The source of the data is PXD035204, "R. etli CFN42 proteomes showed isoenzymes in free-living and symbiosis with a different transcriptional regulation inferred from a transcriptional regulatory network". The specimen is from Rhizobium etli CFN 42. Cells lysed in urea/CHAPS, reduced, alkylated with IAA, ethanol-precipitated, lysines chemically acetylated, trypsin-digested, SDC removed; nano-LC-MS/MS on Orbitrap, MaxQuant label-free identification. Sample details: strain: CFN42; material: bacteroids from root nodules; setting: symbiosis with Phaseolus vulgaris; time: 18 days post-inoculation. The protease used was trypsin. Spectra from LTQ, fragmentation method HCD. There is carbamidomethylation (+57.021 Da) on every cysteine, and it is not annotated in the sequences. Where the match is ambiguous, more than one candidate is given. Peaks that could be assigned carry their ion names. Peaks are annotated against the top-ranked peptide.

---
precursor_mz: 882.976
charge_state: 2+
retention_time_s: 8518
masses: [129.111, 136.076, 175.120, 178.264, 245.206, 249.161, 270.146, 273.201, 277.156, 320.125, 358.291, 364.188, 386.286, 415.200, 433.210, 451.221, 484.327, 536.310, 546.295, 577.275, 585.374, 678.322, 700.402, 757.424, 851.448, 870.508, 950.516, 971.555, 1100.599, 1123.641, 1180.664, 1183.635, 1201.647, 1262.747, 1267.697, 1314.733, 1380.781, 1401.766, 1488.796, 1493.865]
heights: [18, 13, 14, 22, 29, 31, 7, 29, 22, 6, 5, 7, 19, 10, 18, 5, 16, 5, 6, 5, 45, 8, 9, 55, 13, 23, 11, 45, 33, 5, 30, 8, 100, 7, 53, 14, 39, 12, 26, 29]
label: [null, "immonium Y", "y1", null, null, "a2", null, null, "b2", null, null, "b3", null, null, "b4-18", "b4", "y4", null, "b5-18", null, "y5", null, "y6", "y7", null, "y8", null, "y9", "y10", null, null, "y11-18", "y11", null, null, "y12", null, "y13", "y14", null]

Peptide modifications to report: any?
No.

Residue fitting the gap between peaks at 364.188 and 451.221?
The residue mass of serine (S) is 87.032, which matches the gap of 87.033.

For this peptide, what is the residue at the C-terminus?
Arginine [R].

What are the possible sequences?
* IYSSITETIGDTPLVR, probability 99%

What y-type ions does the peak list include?
y1, y4, y5, y6, y7, y8, y9, y10, y11, y12, y13 and y14.

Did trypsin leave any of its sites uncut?
No missed cleavages.

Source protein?
cysteine synthase (cysK1, Q2KDD9), residues 10 to 25.

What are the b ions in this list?
b2, b3 and b4.